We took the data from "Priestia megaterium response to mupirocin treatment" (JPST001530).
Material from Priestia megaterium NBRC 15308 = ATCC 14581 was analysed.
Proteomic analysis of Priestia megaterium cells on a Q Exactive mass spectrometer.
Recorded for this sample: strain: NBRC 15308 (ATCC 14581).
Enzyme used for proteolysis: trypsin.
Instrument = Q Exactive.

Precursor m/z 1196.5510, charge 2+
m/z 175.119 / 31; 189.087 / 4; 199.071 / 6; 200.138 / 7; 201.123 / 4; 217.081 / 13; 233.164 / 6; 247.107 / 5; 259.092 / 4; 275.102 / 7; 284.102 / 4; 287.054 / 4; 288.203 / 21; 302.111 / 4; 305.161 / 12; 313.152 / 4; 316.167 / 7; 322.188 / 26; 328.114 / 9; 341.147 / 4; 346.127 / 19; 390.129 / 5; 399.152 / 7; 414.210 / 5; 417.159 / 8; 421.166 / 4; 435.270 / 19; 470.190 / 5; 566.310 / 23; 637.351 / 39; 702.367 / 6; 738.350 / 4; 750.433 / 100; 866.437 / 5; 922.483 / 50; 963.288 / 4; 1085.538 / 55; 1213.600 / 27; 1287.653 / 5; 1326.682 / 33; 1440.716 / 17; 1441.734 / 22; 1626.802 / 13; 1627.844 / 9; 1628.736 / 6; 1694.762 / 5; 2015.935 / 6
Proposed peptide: AASEEYDWNLQYGDIAMIFR (very strong)
Modifications: none
Matched intensity: 75%
Protein match: 6-phosphogluconate dehydrogenase, decarboxylating (gnd, A0A0B6AER6)
Neutral mass: 2391.087 Da
Order not shown by the fragments: A1-D7, G13-D14
Matched peaks:
175.119 → y1
189.087 → SE-CO internal
199.071 → SE-H2O internal
217.081 → SE internal
259.092 → EE internal
302.111 → DW internal
305.161 → y2-NH3
316.167 → IAM internal
322.188 → y2
341.147 → b4-H2O
414.210 → WNL internal
417.159 → ASEE internal
435.270 → y3
470.190 → b5-H2O
566.310 → y4
637.351 → y5
750.433 → y6
922.483 → y8
1085.538 → y9
1213.600 → y10
1326.682 → y11
1440.716 → y12
1626.802 → y13
2015.935 → y16-H2O